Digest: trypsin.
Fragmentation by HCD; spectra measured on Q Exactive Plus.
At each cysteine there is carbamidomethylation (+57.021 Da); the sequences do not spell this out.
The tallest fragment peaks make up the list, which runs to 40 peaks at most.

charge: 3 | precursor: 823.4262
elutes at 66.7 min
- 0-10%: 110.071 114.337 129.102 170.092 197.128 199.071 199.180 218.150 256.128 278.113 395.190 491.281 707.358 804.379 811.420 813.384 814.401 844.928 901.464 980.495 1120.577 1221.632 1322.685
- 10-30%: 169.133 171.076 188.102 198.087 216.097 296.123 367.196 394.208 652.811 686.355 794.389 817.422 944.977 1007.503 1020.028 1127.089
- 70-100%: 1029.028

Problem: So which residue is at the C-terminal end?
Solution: The residue is lysine (K).

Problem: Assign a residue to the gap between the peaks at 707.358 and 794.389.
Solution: Observed 87.031, residue mass 87.032, matched to serine (S).

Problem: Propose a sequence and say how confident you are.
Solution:
* QSPVPASIGATHTTLNVSSESSVAK | high

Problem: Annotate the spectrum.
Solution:
  110.071 imm(H)
  129.102 y1-H2O+
  169.133 internal-PV-CO
  188.102 a2+
  197.128 internal-PV
  198.087 b2-H2O+
  199.071 b2-NH3+
  216.097 b2+
  218.150 y2+
  256.128 internal-PAS
  296.123 b3-NH3+
  394.208 b4-H2O+
  395.190 b4-NH3+
  491.281 y5+
  707.358 y7+
  794.389 y8+
  817.422 precursor-H2O+++
  844.928 y17++
  901.464 y18++
  944.977 y19++
  980.495 y20++
  1007.503 y10+
  1020.028 y21-H2O++
  1029.028 y21++
  1120.577 y11+
  1127.089 y23++
  1221.632 y12+
  1322.685 y13+